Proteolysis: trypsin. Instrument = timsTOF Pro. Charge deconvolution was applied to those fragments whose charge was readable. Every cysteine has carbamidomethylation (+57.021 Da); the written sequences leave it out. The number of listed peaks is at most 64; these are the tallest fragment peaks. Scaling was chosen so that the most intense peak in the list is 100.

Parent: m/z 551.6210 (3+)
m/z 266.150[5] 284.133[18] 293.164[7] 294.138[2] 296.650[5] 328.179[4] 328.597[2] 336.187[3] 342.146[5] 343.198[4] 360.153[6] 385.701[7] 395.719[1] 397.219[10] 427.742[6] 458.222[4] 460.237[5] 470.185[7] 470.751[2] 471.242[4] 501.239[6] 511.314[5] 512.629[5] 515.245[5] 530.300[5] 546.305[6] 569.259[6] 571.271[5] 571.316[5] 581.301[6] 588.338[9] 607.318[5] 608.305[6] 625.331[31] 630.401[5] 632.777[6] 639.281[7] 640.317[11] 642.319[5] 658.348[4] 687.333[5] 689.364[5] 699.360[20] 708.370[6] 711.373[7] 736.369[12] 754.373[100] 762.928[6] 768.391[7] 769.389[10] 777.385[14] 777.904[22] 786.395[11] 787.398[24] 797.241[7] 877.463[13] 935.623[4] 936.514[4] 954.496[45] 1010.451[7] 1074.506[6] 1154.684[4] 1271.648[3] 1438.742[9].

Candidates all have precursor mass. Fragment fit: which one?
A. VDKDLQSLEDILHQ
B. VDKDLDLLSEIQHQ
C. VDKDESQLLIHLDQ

Candidate A, VDKDLQSLEDILHQ.

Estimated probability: 99%
Fragment annotation: 754.373 = y6 | 954.496 = y8 | 625.331 = y5 | 699.360 = b6 | 284.133 = y2 | 777.385 = y13++ | 736.369 = y6-H2O | 786.395 = b7 | 397.219 = y3 | 1438.742 = y12 | 711.373 = y12-NH3++ | 768.391 = b7-H2O | 608.305 = y5-NH3 | 571.316 = b5 | 607.318 = y5-H2O | 471.242 = internal LEDI | 343.198 = b3 | 458.222 = b4